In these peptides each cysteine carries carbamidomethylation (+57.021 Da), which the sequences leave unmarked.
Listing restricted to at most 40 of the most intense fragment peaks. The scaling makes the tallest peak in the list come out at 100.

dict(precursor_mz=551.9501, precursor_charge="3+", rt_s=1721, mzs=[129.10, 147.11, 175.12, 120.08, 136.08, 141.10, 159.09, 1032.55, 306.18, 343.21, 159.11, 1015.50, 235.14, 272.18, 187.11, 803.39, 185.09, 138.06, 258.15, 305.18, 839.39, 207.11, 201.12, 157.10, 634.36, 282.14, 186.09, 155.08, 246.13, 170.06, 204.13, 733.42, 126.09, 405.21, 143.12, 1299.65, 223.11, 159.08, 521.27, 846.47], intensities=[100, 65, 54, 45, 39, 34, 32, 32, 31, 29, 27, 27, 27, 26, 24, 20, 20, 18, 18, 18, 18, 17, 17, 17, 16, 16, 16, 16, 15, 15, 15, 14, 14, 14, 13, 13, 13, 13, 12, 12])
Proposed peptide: APSVANVGSHCNLSLK
Assignment confidence: 60%
Neutral mass: 1652.828 Da
Labelled peaks: 129.10 is y1-H2O; 141.10 is a2; 147.11 is y1; 1015.50 is y9; 1299.65 is y12

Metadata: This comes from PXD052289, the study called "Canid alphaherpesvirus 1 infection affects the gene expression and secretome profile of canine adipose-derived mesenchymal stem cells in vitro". Biological source: Canis lupus familiaris. The sample: material: secretome (conditioned medium) of adipose-derived mesenchymal stem cells; medium: DMEM low glucose. Digestion of the proteins employed trypsin. What were the spectra measured on? Q Exactive Plus.